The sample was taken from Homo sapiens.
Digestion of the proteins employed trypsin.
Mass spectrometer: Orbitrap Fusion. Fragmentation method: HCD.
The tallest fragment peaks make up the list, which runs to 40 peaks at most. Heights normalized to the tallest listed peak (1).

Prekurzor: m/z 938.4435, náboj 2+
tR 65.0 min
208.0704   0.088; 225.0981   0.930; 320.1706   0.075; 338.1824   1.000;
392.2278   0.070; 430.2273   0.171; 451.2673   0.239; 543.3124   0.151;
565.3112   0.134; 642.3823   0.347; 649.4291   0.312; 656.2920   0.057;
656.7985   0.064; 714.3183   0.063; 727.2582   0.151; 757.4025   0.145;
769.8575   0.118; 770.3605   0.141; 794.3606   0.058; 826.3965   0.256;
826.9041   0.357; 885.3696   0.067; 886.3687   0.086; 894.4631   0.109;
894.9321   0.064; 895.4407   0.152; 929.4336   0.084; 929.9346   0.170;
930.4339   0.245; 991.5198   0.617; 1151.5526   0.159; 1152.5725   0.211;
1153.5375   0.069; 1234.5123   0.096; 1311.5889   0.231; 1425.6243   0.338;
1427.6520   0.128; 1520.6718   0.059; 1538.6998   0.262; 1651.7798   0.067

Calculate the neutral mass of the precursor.
Result 1874.872 Da; calc: (m/z − 1.00728) × 2.

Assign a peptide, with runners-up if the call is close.
SHLLNC[+57.0215]C[+57.0215]PHDVLSGTR[+10.0083] (confidence 99%)

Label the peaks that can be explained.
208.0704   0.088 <none>; 225.0981   0.930 <b2>; 320.1706   0.075 <b3-18>; 338.1824   1.000 <b3>;
392.2278   0.070 <none>; 430.2273   0.171 <y4>; 451.2673   0.239 <b4>; 543.3124   0.151 <y5>;
565.3112   0.134 <b5>; 642.3823   0.347 <y6>; 649.4291   0.312 <none>; 656.2920   0.057 <y11^2+>;
656.7985   0.064 <y11^2+ M+1>; 714.3183   0.063 <none>; 727.2582   0.151 <none>; 757.4025   0.145 <y7>;
769.8575   0.118 <y13^2+>; 770.3605   0.141 <y13^2+ M+1>; 794.3606   0.058 <none>; 826.3965   0.256 <y14^2+>;
826.9041   0.357 <y14^2+ M+1>; 885.3696   0.067 <b7>; 886.3687   0.086 <none>; 894.4631   0.109 <y8>;
894.9321   0.064 <y15^2+>; 895.4407   0.152 <none>; 929.4336   0.084 <prec-18^2+>; 929.9346   0.170 <prec-17^2+>;
930.4339   0.245 <prec-17^2+ M+1>; 991.5198   0.617 <y9>; 1151.5526   0.159 <y10>; 1152.5725   0.211 <none>;
1153.5375   0.069 <none>; 1234.5123   0.096 <b10>; 1311.5889   0.231 <y11>; 1425.6243   0.338 <y12>;
1427.6520   0.128 <none>; 1520.6718   0.059 <none>; 1538.6998   0.262 <y13>; 1651.7798   0.067 <y14>